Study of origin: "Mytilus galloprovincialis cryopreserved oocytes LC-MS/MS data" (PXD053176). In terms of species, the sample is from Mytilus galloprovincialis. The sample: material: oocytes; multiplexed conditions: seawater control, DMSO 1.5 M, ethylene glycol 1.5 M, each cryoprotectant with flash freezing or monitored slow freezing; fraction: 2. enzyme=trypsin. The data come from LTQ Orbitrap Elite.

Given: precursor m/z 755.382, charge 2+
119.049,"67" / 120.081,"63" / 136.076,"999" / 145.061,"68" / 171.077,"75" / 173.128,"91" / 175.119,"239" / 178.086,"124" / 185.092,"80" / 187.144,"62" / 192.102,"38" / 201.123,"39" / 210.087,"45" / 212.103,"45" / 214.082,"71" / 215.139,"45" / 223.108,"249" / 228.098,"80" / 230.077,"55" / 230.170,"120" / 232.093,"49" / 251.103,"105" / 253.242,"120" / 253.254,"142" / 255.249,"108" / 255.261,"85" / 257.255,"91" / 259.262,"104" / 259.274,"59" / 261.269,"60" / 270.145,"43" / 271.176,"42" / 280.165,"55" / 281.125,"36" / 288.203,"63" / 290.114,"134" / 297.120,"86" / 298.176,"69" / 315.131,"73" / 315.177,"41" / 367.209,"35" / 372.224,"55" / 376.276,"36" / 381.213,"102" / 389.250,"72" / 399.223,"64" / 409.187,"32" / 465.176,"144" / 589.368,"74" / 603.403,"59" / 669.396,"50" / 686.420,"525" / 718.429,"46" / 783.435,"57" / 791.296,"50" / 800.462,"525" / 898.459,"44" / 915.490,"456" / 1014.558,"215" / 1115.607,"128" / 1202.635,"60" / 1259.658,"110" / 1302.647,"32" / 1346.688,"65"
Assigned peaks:
  175.119 y1 +R
  288.203 y2 +I
  389.250 y3 +T
  589.368 y5 +SL
  686.420 y6 +P
  800.462 y7 +N
  915.490 y8 +D
  1014.558 y9 +V
  1115.607 y10 +T
  1202.635 y11 +S
  1259.658 y12 +G
  1346.688 y13 +S
  251.103 b2 +YS
  271.176 y2-NH3
  372.224 y3-NH3
  669.396 y6-NH3
  783.435 y7-NH3
  898.459 y8-NH3
  290.114 b3-H2O
  223.108 a2
  145.061 int(SG)
  173.128 int(TV-CO)
  185.092 int(PS)
  187.144 int(LT-CO)
  201.123 int(TV)
  212.103 int(NP)
  214.082 int(SGS-H2O)
  215.139 int(LT)
  230.077 int(DN)
  232.093 int(SGS)
  280.165 int(PSL-H2O)
  298.176 int(PSL)
  399.223 int(PSLT)
  136.076 immonium Y
Interpretation: YSGSTVDNPSLTIR
Est. probability: 0.99
Theoretical neutral mass: 1508.7471 Da
Share of listed intensity explained: 70%
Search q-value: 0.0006
From protein: Hemicentin (MGAL_10B047027, A0A8B6FU41)
Taxon: Mytilus galloprovincialis
Measured neutral mass: 1508.749 Da
Stretches of unproven order: S10-L11